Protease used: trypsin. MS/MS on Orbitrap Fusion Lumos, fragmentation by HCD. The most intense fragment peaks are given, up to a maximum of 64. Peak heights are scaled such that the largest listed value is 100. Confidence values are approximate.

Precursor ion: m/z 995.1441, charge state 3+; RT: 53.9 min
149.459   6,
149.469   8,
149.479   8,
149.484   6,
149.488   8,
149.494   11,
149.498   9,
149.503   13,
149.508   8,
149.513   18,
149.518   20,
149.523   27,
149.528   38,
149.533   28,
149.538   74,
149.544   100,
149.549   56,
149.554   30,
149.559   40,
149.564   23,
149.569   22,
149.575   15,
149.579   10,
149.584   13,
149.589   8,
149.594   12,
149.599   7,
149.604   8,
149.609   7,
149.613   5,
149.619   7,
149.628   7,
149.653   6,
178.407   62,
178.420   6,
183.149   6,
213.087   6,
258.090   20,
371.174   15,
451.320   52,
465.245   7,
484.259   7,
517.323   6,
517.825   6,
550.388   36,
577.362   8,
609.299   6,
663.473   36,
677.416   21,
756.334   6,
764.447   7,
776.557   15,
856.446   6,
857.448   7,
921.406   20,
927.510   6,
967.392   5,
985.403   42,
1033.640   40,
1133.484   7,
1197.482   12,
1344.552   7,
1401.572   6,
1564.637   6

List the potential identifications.
[+304.2071]-C[+57.0215]SGM[+15.9949]NDPDFGYSQGNPC[+57.0215]ILVK[+304.2071]
Estimated confidence: 99%

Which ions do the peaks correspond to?
371.17 int(PC[+57.0215]I), 451.32 y1, 465.25 b1, 484.26 int(PC[+57.0215]IL), 517.32 y6^2, 517.83 y6^2+i, 550.39 y2, 609.30 b3, 663.47 y3, 756.33 b4, 776.56 y4, 921.41 b6-CH4SO, 967.39 b6-H2O, 985.40 b6, 1033.64 y6, 1133.48 b8-CH4SO, 1197.48 b8, 1344.55 b9, 1401.57 b10, 1564.64 b11

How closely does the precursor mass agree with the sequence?
Calculated m/z 995.1463 implies an error of -2.2 ppm.

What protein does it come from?
Sodium/potassium-transporting ATPase subunit beta-3 (ATP1B3, P54709), residues 154 to 174.

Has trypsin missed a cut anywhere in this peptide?
Missed sites: 0.